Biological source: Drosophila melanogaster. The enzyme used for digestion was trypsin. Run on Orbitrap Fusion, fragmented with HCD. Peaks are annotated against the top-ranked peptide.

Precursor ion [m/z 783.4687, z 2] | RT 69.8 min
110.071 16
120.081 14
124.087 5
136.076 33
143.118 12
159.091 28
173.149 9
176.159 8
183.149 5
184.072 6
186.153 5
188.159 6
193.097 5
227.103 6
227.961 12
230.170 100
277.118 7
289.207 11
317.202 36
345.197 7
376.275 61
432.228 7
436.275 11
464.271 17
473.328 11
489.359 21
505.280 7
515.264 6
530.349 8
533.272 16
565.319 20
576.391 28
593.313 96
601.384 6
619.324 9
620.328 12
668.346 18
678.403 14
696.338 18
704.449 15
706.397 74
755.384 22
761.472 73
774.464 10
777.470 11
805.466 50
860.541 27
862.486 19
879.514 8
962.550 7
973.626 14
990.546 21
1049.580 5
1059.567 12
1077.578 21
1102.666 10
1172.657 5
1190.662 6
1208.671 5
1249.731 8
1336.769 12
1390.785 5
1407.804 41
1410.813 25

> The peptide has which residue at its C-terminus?
Lysine [K].

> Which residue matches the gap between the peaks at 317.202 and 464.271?
They sit 147.069 apart, and that matches phenylalanine (F) (residue mass 147.068).

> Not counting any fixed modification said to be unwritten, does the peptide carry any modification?
Yes, it has a TMT 6/10/11-plex tag on the N-terminus and a TMT 6/10/11-plex tag on K10.

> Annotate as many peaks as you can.
120.08 (F immonium); 230.17 (intact tag); 277.12 (int. FE); 289.21 (a1); 317.20 (b1); 376.28 (y1); 436.28 (a2); 464.27 (b2); 489.36 (y2); 565.32 (a3); 576.39 (y3); 593.31 (b3); 678.40 (a4); 704.45 (y4); 706.40 (b4); 761.47 (y5); 774.46 (precursor-H2O 2+); 777.47 (a5); 805.47 (b5); 860.54 (y6); 862.49 (b6); 962.55 (a7); 973.63 (y7); 990.55 (b7); 1049.58 (a8); 1059.57 (b8-H2O); 1077.58 (b8); 1102.67 (y8); 1172.66 (b9-H2O); 1190.66 (b9); 1249.73 (y9)

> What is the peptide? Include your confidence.
[+229.1629]-SFELVGQSIK[+229.1629]
Conf.: 99%